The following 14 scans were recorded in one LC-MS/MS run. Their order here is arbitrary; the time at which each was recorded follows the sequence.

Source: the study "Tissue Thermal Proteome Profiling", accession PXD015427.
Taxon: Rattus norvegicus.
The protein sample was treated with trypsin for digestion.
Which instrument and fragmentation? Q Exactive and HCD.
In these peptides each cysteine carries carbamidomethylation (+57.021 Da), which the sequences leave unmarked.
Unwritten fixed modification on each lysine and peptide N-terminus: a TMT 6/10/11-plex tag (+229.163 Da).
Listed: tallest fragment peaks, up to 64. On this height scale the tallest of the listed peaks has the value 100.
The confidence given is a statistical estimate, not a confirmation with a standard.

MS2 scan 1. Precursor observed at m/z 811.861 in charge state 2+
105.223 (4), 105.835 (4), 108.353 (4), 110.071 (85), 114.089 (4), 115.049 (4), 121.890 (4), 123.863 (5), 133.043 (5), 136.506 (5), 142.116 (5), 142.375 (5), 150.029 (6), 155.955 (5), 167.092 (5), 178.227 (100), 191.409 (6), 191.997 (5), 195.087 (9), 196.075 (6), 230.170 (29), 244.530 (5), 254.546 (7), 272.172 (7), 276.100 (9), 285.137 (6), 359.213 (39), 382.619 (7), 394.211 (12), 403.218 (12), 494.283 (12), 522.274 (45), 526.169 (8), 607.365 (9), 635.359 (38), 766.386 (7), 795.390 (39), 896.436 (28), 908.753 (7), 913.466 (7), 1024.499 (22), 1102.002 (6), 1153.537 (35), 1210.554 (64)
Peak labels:
y(2) 276.100
b(1) 359.213
b(2) 522.274
b(3) 635.359
b(4) 795.390
b(5) 896.436
b(6) 1024.499
b(7) 1153.537
b(8) 1210.554
a(2) 494.283
a(3) 607.365
internal-GH-CO 167.092
internal-GH 195.087
immonium H 110.071
immonium C(cam) 133.043
tag ion 230.170
Rank 1: EYICTQEGHCP
Chance of being right: 99%
Also possible: none found
RT: 26.5 min

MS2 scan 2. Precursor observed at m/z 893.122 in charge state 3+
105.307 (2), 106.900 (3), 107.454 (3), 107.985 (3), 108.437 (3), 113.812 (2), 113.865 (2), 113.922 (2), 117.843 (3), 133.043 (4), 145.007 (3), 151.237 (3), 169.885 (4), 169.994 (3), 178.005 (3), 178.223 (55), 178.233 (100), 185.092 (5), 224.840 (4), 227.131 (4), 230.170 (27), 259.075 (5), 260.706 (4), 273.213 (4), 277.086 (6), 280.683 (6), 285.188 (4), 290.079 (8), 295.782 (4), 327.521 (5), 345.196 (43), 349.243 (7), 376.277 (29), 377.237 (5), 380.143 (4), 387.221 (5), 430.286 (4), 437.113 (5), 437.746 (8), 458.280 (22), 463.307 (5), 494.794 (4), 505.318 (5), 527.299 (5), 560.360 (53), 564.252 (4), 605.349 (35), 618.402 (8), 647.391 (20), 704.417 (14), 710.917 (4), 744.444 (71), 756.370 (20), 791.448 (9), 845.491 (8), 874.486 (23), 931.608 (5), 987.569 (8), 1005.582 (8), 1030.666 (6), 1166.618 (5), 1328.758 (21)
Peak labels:
y(1) 376.277
y(2) 463.307
y(3) 560.360
y(3)++ 280.683
y(4) 647.391
y(5) 744.444
y(6) 845.491
b(1) 377.237
b(3) 605.349
b(4) 704.417
b(5) 791.448
b(7) 1005.582
b(6)-H2O 874.486
b(7)-H2O 987.569
a(1) 349.243
internal-DYT 380.143
internal-CEM[Oxidation] 437.113
immonium C(cam) 133.043
tag ion 230.170
Rank 1: FIDVSTLCEM[Oxidation]LDYTPSPSK
Chance of being right: 99%
Also possible: none found
RT: 61.6 min

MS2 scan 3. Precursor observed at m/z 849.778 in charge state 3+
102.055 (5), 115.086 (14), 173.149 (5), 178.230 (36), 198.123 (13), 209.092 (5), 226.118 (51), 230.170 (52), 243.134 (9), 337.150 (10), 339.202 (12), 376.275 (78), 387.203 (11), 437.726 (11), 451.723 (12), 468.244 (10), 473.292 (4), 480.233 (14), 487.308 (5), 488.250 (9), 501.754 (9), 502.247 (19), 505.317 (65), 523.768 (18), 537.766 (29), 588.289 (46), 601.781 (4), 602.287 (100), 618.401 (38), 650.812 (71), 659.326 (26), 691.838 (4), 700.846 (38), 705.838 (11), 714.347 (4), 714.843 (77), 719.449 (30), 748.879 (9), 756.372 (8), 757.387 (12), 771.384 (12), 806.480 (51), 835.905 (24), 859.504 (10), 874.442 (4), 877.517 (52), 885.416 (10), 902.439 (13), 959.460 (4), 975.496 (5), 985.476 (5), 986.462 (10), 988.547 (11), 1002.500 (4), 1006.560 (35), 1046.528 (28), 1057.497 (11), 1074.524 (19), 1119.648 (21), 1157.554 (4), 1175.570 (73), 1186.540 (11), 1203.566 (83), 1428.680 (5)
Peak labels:
y(1) 376.275
y(2) 505.317
y(3) 618.401
y(4) 719.449
y(5) 806.480
y(6) 877.517
y(7) 1006.560
y(8) 1119.648
b(4)++ 387.203
b(5) 902.439
b(5)++ 451.723
b(6)++ 502.247
b(7) 1074.524
b(7)++ 537.766
b(8) 1203.566
b(8)++ 602.287
b(9)++ 650.812
b(10) 1428.680
b(10)++ 714.843
b(11)++ 771.384
b(12)++ 835.905
y(2)-H2O 487.308
y(6)-H2O 859.504
y(7)-H2O 988.547
b(4)-NH3 756.372
b(5)-NH3 885.416
b(6)-H2O 985.476
b(6)-NH3 986.462
b(7)-NH3 1057.497
b(8)-NH3 1186.540
b(10)-H2O++ 705.838
a(5) 874.442
a(7) 1046.528
a(8) 1175.570
internal-PQ-CO 198.123
internal-PQ 226.118
internal-LE 243.134
internal-PQL 339.202
internal-EPQL 468.244
immonium E 102.055
tag ion 230.170
Rank 1: EREEETAEPQLEASTLEK
Chance of being right: 99%
Also possible: none found
RT: 34.8 min

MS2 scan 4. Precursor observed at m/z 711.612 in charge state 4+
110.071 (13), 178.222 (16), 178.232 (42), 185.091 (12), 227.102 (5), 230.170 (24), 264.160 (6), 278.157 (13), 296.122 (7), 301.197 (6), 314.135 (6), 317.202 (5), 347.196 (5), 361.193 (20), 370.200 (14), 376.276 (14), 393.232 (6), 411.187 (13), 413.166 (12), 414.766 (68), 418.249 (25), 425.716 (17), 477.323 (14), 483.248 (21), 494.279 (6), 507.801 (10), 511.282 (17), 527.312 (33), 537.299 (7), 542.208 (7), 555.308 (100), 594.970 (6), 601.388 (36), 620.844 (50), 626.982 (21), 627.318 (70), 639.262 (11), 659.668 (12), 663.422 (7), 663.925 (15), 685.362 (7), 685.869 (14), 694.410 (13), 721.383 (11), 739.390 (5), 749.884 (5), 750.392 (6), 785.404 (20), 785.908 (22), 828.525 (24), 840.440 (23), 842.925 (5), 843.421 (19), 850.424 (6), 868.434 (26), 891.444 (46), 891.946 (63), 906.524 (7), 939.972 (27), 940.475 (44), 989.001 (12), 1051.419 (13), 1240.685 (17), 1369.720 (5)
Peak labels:
y(1) 376.276
y(4) 601.388
y(4)++ 301.197
y(6) 828.525
y(6)++ 414.766
y(8)++ 507.801
y(10) 1240.685
y(10)++ 620.844
y(11) 1369.720
y(11)++ 685.362
y(12)++ 749.884
y(13)++ 785.404
y(14)++ 842.925
y(15)++ 891.444
y(16)++ 939.972
y(16)+++ 626.982
b(1) 317.202
b(2) 418.249
b(3) 555.308
b(3)++ 278.157
b(5) 739.390
b(5)++ 370.200
b(6) 868.434
b(7)++ 483.248
b(3)-H2O 537.299
b(5)-H2O 721.383
b(5)-H2O++ 361.193
b(6)-H2O 850.424
b(6)-H2O++ 425.716
a(3) 527.312
a(6) 840.440
internal-PS 185.091
internal-EP 227.102
internal-PSE-H2O 296.122
internal-PSE 314.135
internal-PSEP 411.187
internal-PDAE 413.166
internal-PDAEE 542.208
internal-PPDAEE 639.262
immonium H 110.071
tag ion 230.170
y(12)++ iso1 750.392
y(13)++ iso1 785.908
y(15)++ iso1 891.946
y(16)++ iso1 940.475
Rank 1: STHPSEPPPDAEEPEADARPGAK
Chance of being right: 99%
Also possible: none found
RT: 21.2 min

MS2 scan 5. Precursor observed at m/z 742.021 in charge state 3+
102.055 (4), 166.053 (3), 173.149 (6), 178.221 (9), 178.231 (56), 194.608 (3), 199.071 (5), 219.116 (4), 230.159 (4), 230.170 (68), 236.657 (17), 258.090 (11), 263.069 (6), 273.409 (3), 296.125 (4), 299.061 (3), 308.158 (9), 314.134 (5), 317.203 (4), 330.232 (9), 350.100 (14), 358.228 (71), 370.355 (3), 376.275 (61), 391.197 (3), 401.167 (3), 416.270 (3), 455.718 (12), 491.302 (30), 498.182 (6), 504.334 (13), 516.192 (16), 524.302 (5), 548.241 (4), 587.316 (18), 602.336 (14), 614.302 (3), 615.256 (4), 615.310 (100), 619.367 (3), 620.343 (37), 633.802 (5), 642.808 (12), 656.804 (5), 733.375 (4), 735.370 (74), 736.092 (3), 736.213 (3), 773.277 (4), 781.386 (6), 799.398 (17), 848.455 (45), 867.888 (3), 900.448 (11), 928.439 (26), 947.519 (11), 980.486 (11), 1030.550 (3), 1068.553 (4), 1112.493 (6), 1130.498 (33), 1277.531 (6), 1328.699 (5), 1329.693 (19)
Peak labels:
y(1) 376.275
y(2) 491.302
y(3) 620.343
y(4) 735.370
y(5) 848.455
y(6) 947.519
b(1) 358.228
b(3) 615.310
b(5) 799.398
b(6) 928.439
b(8) 1130.498
b(9) 1277.531
y(3)-H2O 602.336
b(5)-H2O 781.386
b(8)-H2O 1112.493
a(1) 330.232
a(3) 587.316
a(6) 900.448
internal-PC 258.090
internal-DM[Oxidation] 263.069
internal-PSE-H2O 296.125
internal-PSE 314.134
internal-SDM[Oxidation] 350.100
internal-PSES 401.167
internal-PSESD 516.192
immonium E 102.055
tag ion 230.170
Rank 1: QPCPSESDM[Oxidation]VIDEDK
Chance of being right: 99%
Also possible: none found
RT: 31.3 min

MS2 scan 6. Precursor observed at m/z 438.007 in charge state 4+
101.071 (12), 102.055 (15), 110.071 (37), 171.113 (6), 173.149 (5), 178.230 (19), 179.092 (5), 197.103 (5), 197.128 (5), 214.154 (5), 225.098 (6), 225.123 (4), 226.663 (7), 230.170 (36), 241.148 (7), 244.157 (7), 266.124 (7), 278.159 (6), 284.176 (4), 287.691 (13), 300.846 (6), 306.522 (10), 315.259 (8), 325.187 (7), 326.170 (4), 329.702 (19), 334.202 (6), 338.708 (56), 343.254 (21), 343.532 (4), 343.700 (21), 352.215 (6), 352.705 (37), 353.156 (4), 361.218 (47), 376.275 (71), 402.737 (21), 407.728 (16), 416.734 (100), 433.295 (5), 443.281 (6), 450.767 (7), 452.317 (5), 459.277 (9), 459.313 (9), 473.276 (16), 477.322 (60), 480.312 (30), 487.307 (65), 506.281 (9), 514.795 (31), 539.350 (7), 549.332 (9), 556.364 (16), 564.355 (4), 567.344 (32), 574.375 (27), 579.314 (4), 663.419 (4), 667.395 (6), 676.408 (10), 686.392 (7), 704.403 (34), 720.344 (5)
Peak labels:
y(1) 376.275
y(2) 477.322
y(3) 574.375
y(3)++ 287.691
y(4)++ 352.215
y(5)++ 402.737
y(6)++ 459.277
b(1) 343.254
b(2) 480.312
b(3) 567.344
b(3)++ 284.176
b(4) 704.403
b(4)++ 352.705
b(5)++ 416.734
b(5)+++ 278.159
b(6)++ 473.276
y(2)-H2O 459.313
y(3)-H2O 556.364
y(6)-NH3++ 450.767
b(3)-H2O 549.332
b(4)-H2O 686.392
b(4)-H2O++ 343.700
b(5)-H2O++ 407.728
b(7)-H2O++ 514.795
b(8)-H2O++ 579.314
a(1) 315.259
a(2) 452.317
a(3) 539.350
a(4) 676.408
internal-HS-CO 197.103
internal-HS 225.098
internal-HQ 266.124
internal-SHQ 353.156
immonium Q 101.071
immonium E 102.055
immonium H 110.071
tag ion 230.170
Rank 1: LHSHQLTEPTK
Chance of being right: 99%
Also possible: none found
RT: 21.9 min

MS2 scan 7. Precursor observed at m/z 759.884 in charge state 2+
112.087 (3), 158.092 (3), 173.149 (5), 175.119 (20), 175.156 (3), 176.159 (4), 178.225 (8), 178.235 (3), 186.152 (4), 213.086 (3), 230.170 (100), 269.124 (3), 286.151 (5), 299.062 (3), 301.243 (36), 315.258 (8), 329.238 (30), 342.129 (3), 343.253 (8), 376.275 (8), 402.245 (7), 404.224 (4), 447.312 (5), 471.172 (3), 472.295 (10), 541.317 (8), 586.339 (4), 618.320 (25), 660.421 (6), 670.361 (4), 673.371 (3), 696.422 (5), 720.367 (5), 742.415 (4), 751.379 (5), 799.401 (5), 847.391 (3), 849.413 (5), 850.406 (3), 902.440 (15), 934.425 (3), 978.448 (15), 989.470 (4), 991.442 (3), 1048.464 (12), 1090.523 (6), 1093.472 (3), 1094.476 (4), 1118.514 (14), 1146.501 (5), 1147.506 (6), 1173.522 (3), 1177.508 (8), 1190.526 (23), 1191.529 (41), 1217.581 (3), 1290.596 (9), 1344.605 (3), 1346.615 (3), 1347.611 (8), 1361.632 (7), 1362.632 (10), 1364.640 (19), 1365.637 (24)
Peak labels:
y(1) 175.119
y(4) 404.224
y(7) 720.367
y(9) 978.448
y(10) 1093.472
y(11) 1190.526
b(1) 329.238
b(3) 541.317
b(4) 670.361
b(5) 799.401
y(1)-NH3 158.092
a(1) 301.243
internal-PDE 342.129
internal-PDEE 471.172
immonium R-NH3 112.087
tag ion 230.170
y(10) iso1 1094.476
Rank 1: VPDEENTTGTAR
Chance of being right: 99%
Also possible: none found
RT: 21.1 min

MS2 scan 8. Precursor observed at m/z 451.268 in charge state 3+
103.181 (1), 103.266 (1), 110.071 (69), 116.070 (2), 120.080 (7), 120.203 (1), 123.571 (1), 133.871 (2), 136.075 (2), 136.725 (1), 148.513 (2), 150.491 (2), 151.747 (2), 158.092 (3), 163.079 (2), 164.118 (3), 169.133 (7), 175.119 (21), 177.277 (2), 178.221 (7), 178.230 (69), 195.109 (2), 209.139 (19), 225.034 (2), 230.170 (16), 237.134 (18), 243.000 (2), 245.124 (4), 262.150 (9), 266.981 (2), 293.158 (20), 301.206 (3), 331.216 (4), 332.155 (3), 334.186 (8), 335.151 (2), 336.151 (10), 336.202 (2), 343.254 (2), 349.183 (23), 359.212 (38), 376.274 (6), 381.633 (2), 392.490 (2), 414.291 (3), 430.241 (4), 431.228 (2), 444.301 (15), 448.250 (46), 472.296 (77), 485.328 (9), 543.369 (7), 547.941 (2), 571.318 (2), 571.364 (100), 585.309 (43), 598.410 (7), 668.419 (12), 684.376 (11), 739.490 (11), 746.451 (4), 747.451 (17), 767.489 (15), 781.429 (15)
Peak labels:
y(1) 175.119
y(2) 262.150
y(3) 349.183
y(4) 448.250
y(5) 585.309
y(5)++ 293.158
y(6) 684.376
y(7) 781.429
b(1) 359.212
b(2) 472.296
b(3) 571.364
b(4) 668.419
b(5) 767.489
y(1)-NH3 158.092
y(2)-NH3 245.124
y(3)-NH3 332.155
y(4)-H2O 430.241
y(4)-NH3 431.228
a(1) 331.216
a(2) 444.301
a(3) 543.369
a(5) 739.490
internal-VH-CO 209.139
internal-VH 237.134
internal-PVH 334.186
internal-VHV 336.202
immonium H 110.071
tag ion 230.170
Rank 1: EIVPVHVSSR
Chance of being right: 99%
Also possible: none found
RT: 31.6 min

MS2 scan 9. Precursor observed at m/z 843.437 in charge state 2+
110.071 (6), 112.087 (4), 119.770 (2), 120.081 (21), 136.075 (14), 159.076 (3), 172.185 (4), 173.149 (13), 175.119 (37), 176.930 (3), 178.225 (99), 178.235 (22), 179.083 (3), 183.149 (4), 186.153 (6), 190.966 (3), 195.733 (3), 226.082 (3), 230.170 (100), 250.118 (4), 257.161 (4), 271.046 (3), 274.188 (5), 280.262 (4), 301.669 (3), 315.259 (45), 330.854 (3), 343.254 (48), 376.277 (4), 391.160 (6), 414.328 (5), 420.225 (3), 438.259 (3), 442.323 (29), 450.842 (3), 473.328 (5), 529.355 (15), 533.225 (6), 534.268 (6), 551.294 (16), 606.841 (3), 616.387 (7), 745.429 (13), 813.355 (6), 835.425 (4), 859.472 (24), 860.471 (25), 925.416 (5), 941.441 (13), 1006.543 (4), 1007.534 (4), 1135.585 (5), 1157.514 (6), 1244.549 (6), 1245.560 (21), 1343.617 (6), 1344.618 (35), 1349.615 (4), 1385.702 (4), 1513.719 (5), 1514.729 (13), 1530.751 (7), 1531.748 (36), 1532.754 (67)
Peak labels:
y(1) 175.119
y(2) 274.188
y(4) 551.294
y(7) 941.441
y(9) 1157.514
y(10) 1244.549
y(11) 1343.617
b(1) 343.254
b(2) 442.323
b(3) 529.355
b(4) 616.387
b(5) 745.429
b(6) 859.472
b(7) 1006.543
b(8) 1135.585
y(2)-NH3 257.161
y(3)-NH3 420.225
y(4)-NH3 534.268
a(1) 315.259
a(2) 414.328
internal-ENF 391.160
immonium R-NH3 112.087
immonium F 120.081
immonium Y 136.075
tag ion 230.170
b(6) iso1 860.471
Rank 1: LVSSENFENYVR
Chance of being right: 99%
Also possible: none found
RT: 46.1 min

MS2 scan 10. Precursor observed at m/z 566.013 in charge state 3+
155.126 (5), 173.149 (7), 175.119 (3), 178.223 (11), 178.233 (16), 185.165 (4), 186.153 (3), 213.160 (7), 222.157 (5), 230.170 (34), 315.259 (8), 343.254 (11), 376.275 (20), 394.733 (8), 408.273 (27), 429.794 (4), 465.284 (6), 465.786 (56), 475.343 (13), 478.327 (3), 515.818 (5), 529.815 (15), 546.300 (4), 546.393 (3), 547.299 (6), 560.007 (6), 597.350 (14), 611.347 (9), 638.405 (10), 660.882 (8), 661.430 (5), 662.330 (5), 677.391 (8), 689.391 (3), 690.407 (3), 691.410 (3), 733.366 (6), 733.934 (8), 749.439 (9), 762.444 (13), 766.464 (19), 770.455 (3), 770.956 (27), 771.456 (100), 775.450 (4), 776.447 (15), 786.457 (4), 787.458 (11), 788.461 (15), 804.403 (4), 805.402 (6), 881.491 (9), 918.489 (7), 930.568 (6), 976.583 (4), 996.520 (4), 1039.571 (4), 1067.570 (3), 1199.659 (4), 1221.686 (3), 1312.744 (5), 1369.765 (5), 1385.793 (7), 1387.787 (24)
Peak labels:
y(1) 376.275
y(2) 475.343
y(3) 638.405
y(4) 766.464
y(5) 881.491
y(6) 996.520
y(7)++ 677.391
b(1) 343.254
b(3)++ 408.273
b(4) 930.568
b(4)++ 465.786
b(5)++ 529.815
b(6) 1221.686
b(6)++ 611.347
b(7)++ 660.882
y(4)-NH3 749.439
a(1) 315.259
parent-H2O+++ 560.007
tag ion 230.170
Rank 1: IKDDQYVK
Chance of being right: 99%
Also possible: none found
RT: 30.9 min

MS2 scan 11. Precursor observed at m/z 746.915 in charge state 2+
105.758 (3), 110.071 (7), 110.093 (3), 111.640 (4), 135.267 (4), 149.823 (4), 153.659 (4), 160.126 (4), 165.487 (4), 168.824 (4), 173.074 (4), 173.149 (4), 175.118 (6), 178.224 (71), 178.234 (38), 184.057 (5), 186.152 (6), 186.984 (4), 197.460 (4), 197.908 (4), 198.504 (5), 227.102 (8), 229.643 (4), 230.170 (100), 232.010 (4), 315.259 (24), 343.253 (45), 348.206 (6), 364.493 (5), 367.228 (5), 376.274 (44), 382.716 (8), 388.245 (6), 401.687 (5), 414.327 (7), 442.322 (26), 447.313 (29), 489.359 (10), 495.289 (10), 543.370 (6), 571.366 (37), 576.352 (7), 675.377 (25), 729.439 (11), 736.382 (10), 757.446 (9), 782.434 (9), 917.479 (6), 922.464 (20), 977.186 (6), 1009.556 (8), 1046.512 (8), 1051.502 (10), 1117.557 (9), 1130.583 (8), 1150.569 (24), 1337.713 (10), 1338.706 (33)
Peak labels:
y(1) 376.274
y(2) 447.313
y(3) 576.352
y(4) 736.382
y(5) 922.464
y(6) 1051.502
y(7) 1150.569
b(1) 343.253
b(2) 442.322
b(3) 571.366
b(4) 757.446
b(5) 917.479
b(6) 1046.512
b(7) 1117.557
a(1) 315.259
a(2) 414.327
a(3) 543.370
tag ion 230.170
Rank 1: LVEWCEAK
Chance of being right: 99%
Also possible: none found
RT: 46.1 min

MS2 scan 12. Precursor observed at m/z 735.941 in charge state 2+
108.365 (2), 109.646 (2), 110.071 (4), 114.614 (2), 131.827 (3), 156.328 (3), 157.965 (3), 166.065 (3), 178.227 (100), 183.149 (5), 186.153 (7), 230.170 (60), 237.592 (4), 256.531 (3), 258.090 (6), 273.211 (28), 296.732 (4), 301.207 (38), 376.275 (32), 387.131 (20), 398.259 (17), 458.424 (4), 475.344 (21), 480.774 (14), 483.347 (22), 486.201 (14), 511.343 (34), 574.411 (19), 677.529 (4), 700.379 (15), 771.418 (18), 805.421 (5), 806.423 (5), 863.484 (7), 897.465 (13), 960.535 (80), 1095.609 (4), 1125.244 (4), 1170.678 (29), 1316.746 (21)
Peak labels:
y(1) 376.275
y(2) 475.344
y(3) 574.411
y(5) 863.484
y(6) 960.535
y(6)++ 480.774
y(8) 1170.678
b(1) 301.207
b(2) 398.259
b(3) 511.343
b(6) 897.465
b(8) 1095.609
a(1) 273.211
a(3) 483.347
internal-PC 258.090
internal-PCE 387.131
internal-PCEV 486.201
tag ion 230.170
Rank 1: APIPCEVVK
Chance of being right: 99%
Also possible: none found
RT: 42.5 min

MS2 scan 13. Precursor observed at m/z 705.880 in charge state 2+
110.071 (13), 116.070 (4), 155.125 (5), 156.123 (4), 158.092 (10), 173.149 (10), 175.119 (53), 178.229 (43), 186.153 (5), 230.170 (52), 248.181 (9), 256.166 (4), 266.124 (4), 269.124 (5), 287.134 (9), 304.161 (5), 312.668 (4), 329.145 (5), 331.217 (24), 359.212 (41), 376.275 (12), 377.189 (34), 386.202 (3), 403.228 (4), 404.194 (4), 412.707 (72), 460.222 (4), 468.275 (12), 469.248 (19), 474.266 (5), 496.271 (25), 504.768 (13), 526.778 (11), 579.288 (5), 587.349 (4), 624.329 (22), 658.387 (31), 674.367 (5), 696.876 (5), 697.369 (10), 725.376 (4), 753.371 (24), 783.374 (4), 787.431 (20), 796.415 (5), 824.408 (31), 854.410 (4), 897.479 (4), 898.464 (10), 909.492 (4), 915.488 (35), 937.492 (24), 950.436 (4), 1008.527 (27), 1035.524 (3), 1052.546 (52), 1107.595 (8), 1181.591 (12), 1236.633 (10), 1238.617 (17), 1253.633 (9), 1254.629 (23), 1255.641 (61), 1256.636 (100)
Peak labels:
y(1) 175.119
y(2) 304.161
y(3) 403.228
y(4) 474.266
y(5) 587.349
y(6) 658.387
y(7) 787.431
y(8) 915.488
y(9) 1052.546
y(9)++ 526.778
b(1) 359.212
b(2) 496.271
b(3) 624.329
b(4) 753.371
b(5) 824.408
b(5)++ 412.707
b(6) 937.492
b(6)++ 469.248
b(7) 1008.527
b(7)++ 504.768
b(8) 1107.595
b(9) 1236.633
y(1)-NH3 158.092
y(2)-NH3 287.134
y(3)-NH3 386.202
y(8)-H2O 897.479
y(8)-NH3 898.464
y(9)-NH3 1035.524
b(5)-NH3++ 404.194
a(1) 331.217
a(2) 468.275
a(4) 725.376
a(5) 796.415
a(6) 909.492
parent-H2O++ 696.876
parent-NH3++ 697.369
internal-ALA 256.166
internal-HQ 266.124
internal-QEA 329.145
immonium H 110.071
tag ion 230.170
Rank 1: EHQEALAVER
Chance of being right: 99%
Also possible: none found
RT: 19.8 min

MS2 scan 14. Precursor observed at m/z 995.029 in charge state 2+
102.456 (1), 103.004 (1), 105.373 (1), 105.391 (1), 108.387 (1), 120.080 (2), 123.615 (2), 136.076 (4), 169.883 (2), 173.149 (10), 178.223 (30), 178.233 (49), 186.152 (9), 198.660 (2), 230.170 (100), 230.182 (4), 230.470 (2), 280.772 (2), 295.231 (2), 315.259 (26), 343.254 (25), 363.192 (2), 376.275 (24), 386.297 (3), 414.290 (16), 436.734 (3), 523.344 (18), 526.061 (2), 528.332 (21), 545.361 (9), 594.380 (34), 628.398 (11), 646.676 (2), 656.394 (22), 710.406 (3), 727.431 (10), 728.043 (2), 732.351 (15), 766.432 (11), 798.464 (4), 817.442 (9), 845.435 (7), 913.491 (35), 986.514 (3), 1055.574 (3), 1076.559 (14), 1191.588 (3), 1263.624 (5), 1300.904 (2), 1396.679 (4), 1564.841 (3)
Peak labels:
y(1) 376.275
y(2) 523.344
y(3) 594.380
y(5) 766.432
y(8) 1191.588
b(1) 343.254
b(2) 414.290
b(3) 528.332
b(4) 656.394
b(5) 727.431
b(6) 798.464
b(7) 913.491
b(8) 1076.559
b(5)-NH3 710.406
b(10)-NH3 1263.624
a(1) 315.259
a(2) 386.297
a(4) 628.398
parent-NH3++ 986.514
immonium F 120.080
immonium Y 136.076
tag ion 230.170
Rank 1: LANQAADYFGDAFK
Chance of being right: 99%
Also possible: none found
RT: 55.6 min